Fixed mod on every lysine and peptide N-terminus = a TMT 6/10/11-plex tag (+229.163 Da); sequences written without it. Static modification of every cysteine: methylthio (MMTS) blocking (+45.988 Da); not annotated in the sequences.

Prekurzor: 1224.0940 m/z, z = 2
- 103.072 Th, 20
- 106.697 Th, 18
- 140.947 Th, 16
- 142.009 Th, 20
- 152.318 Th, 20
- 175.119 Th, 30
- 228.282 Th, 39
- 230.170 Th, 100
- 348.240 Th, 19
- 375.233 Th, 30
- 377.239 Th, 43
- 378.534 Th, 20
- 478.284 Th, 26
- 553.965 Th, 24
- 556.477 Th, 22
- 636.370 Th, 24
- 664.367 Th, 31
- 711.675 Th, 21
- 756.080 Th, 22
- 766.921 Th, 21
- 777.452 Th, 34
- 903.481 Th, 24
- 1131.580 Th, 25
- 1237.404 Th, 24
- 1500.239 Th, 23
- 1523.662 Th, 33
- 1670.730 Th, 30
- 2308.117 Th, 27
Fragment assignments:
mz,ion
175.119,y1
375.233,y3
903.481,y9
1131.580,y11
1523.662,y14
1670.730,y15
377.239,b1
478.284,b2
664.367,b3
777.452,b4
636.370,a3
230.170,intact tag
ID: FTWLFENCPMGSLAAESIR [0.99]
PTMs: only the fixed ones; Formula: C107[13C]4H168N25[15N]O30S3; Monoisotopic mass: 2446.1686 Da; Precursor mass error: +2.0 ppm; Intensity explained: 55%; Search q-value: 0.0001; Source protein: Xin actin binding repeat containing 1 (XIRP1, G1U037); Observed mass: 2446.173 Da

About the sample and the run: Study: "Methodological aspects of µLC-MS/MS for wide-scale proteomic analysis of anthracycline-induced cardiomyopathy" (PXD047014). Source organism: Oryctolagus cuniculus. Conditions of this sample: strain: New Zealand White; material: left ventricular myocardium; tmt channels: daunorubicin-treated and saline control, 3 animals each. The digest was prepared with trypsin. Peptides were fragmented with HCD and the spectra were recorded on Q Exactive.